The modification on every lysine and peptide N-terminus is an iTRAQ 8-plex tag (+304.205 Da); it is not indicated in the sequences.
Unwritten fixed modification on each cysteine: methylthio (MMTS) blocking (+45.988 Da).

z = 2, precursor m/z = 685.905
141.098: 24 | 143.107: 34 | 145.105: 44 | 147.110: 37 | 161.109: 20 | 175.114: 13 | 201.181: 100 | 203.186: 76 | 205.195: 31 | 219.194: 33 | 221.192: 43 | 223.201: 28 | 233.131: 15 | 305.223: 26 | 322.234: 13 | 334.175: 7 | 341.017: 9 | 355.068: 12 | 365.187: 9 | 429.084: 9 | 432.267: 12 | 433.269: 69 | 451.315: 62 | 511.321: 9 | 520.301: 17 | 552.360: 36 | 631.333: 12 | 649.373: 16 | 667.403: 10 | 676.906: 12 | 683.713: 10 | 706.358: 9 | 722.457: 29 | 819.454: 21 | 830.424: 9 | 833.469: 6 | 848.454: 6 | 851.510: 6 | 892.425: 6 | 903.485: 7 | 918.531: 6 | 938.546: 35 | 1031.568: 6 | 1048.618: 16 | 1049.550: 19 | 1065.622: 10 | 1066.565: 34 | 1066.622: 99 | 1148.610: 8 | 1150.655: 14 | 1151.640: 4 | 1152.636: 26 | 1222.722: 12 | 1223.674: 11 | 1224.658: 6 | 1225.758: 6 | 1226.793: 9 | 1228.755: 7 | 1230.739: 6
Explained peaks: 451.32 [y1] | 552.36 [y2] | 722.46 [y4] | 851.51 [y5] | 938.55 [y6] | 433.27 [b1] | 520.30 [b2] | 706.36 [b4] | 819.45 [b5] | 631.33 [b3-18] | 903.49 [b6-17] | 676.91 [precursor-18^2]
What it could be:
* QSEGLTK	firm
Calculated monoisotopic mass: 1369.8027 Da
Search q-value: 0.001
Protein match: B-cell receptor-associated protein 31 (BCAP31, P51572)
Position in protein: 215-221
Observed mass: 1369.795 Da

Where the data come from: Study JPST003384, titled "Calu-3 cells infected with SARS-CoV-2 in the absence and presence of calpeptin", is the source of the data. The biological source of the sample is Homo sapiens. Recorded for this sample: strain: Calu-3; material: cells. Protease for the digest: trypsin. Instrument for these spectra: TripleTOF 5600.